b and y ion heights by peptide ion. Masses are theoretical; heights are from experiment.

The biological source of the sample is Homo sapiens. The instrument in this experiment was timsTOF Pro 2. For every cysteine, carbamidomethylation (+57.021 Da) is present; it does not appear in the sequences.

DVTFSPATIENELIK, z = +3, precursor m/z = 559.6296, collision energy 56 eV
187.1441,100 (y3^2+); 316.1503,64 (b3); 616.3665,74 (y5); 647.3035,62 (b6); 745.4091,41 (y6); 858.4931,96 (y7)

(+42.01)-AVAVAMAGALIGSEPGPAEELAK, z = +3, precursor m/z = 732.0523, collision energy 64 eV
213.1234,100 (b2); 284.1605,9 (b3); 383.2289,58 (b4); 454.2660,76 (b5); 460.2766,63 (y4); 656.3436,58 (b7)
757.4091,33 (y7); 911.4833,34 (y9); 1184.5793,30 (y12)

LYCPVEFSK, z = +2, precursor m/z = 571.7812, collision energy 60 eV
234.1448,100 (y2); 277.1547,30 (b2); 381.2133,31 (y3); 510.2558,33 (y4); 534.2381,19 (b4); 609.3243,52 (y5)
706.3770,52 (y6); 866.4077,34 (y7)

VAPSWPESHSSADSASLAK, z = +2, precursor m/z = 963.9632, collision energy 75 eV
218.1499,74 (y2); 541.2769,100 (b5); 762.3992,82 (y8); 1073.5222,60 (y11); 1160.5542,62 (y12); 1386.6495,71 (y14)
1756.8137,63 (y17)

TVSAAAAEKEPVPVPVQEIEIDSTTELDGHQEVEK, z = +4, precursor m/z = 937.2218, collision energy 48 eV
147.1128,85 (y1); 201.1234,100 (b2); 276.1554,42 (y2); 288.1554,23 (b3); 359.1925,41 (b4); 375.2238,33 (y3)
430.2296,56 (b5); 501.2668,23 (b6); 504.2664,28 (y4); 528.2720,13 (b11^2+); 572.3038,45 (b7); 626.3326,30 (b13^2+)
632.3250,31 (y5); 693.3308,13 (y12^2+); 724.3932,31 (b15^2+); 769.3839,12 (y6); 826.4053,18 (y7); 829.4414,12 (b9)
902.4780,40 (b18^2+); 941.4323,25 (y8); 958.4840,51 (b10); 1036.4869,21 (y18^2+); 1054.5164,5 (y9); 1055.5367,13 (b11)
1154.6052,13 (b12); 1198.5768,20 (y21^2+); 1251.6580,22 (b13); 1284.6067,12 (y11); 1385.6543,20 (y12); 1472.6864,17 (y13)
1587.7133,12 (y14); 1700.7974,5 (y15); 1829.8400,5 (y16); 1942.9240,22 (y17)